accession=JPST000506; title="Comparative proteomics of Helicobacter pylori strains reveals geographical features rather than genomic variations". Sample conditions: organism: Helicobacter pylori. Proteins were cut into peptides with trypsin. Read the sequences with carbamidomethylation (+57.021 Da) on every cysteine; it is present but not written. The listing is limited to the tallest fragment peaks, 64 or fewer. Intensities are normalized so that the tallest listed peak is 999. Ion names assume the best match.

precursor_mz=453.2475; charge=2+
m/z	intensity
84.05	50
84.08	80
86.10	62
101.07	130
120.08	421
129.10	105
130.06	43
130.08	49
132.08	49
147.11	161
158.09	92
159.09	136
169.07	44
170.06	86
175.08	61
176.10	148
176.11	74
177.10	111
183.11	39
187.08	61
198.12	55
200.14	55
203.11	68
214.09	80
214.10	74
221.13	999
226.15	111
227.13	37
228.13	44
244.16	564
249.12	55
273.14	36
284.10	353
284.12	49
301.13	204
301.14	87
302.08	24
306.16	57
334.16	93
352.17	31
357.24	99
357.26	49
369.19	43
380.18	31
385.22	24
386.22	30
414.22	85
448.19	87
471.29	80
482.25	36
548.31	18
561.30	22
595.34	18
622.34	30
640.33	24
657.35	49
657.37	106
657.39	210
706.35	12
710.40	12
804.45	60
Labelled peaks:
| m/z | ion |
|---|---|
| 147.11 | y1 +K |
| 244.16 | y2 +P |
| 357.24 | y3 +L |
| 471.29 | y4 +N |
| 657.37 | y5 +W |
| 804.45 | y6 +F |
| 249.12 | b2 +TF |
| 129.10 | y1-H2O |
| 130.08 | y1-NH3 |
| 226.15 | y2-H2O |
| 227.13 | y2-NH3 |
| 640.33 | y5-NH3 |
| 221.13 | a2 |
| 200.14 | internal NL-CO |
| 228.13 | internal NL |
| 301.13 | internal WN |
| 306.16 | internal FW-CO |
| 334.16 | internal FW |
| 448.19 | internal FWN |
| 84.08 | imm(K-NH3) |
| 86.10 | imm(L/I) |
| 120.08 | imm(F) |
| 159.09 | imm(W) |
Best candidate: TFWNLPK
Estimated probability: 0.99
Next best: none in contention
Modifications: none; Chemical formula: C45H64N10O10; Precursor error: -0.3 ppm; Intensity explained: 59%; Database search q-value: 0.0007; Stretches of unproven order: none